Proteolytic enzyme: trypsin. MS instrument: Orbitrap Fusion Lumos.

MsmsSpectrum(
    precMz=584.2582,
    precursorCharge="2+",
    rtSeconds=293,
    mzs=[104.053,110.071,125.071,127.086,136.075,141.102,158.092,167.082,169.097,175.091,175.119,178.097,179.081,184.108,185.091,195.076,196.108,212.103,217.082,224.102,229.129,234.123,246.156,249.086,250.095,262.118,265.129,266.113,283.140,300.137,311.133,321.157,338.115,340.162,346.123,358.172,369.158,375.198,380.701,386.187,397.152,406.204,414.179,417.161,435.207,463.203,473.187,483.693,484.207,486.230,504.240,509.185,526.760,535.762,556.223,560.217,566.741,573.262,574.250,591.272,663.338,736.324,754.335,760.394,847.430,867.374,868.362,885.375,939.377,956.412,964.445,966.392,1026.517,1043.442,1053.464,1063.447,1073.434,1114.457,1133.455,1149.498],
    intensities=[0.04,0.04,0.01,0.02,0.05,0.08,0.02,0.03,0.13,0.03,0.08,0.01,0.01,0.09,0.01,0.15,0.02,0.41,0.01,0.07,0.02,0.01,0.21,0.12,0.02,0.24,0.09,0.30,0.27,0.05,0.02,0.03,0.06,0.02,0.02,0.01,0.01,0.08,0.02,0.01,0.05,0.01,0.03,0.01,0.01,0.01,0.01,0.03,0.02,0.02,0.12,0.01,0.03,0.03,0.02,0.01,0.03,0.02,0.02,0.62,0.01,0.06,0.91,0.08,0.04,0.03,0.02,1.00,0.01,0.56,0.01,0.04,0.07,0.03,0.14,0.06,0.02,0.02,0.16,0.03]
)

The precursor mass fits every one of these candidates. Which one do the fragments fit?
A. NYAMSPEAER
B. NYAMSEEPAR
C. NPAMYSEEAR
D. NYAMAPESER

Candidate C. Matched b and y ions: 4 for A, 3 for B, 12 for C and 2 for D.

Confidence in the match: secure, 99%
Annotation: immonium M at 104.053; immonium Y at 136.075; internal PA-28 at 141.102; y1-17 at 158.092; internal PA at 169.097; y1 at 175.119; a2 at 184.108; b2-17 at 195.076; b2 at 212.103; internal SE at 217.082; y2-17 at 229.129; y2 at 246.156; b3-18 at 265.129; b3-17 at 266.113; b3 at 283.140; internal PAM at 300.137; internal SEE at 346.123; y3-17 at 358.172; y6-17(2+) at 369.158; y3 at 375.198; a4 at 386.187; b4-17 at 397.152; b4 at 414.179; internal SEEA at 417.161; internal PAMY at 463.203; y4-18 at 486.230; y4 at 504.240; internal YSEE at 509.185; b5-17 at 560.217; y5-18 at 573.262; y5-17 at 574.250; y5 at 591.272; y6-18 at 736.324; y6 at 754.335; y7 at 885.375; y8-17 at 939.377; y8 at 956.412; y9 at 1053.464